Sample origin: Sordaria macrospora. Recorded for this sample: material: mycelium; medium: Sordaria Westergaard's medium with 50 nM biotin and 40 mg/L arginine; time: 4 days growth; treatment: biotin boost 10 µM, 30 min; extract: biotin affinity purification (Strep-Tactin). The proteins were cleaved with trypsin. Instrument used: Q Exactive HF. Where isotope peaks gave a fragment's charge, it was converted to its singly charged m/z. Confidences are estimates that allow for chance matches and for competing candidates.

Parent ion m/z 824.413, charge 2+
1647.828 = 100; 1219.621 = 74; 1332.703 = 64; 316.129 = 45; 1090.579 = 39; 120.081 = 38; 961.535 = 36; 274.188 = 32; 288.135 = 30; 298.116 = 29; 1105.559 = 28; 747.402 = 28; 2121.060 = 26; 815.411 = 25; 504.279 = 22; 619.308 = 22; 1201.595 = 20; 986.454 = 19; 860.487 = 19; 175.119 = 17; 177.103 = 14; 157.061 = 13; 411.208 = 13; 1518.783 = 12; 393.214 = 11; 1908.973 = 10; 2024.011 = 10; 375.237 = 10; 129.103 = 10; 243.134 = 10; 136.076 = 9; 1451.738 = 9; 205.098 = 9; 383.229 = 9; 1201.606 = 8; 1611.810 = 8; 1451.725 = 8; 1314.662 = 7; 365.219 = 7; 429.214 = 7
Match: EWIEETLKDESLR
Est. probability: 99%
Elemental formula: C72H114N18O26 | Theoretical neutral mass: 1646.8152 Da | Matched intensity: 67% | Bond coverage: 11 of 12 | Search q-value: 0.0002 | Protein: leucine--tRNA ligase (SMACR_08166, A0A8S8ZKG9) | Protein's organism: Sordaria macrospora
Peak labels: 175.12 [y1], 243.13 [int IE], 288.14 [a2], 298.12 [b2-H2O], 316.13 [b2], 375.24 [y3], 411.21 [b3-H2O], 429.21 [b3], 504.28 [y4], 619.31 [y5], 747.40 [y6], 815.41 [parent-H2O^2], 860.49 [y7], 961.54 [y8], 1090.58 [y9], 1201.61 [y10-H2O], 1219.62 [y10], 1332.70 [y11], 1518.78 [y12], 1647.83 [parent]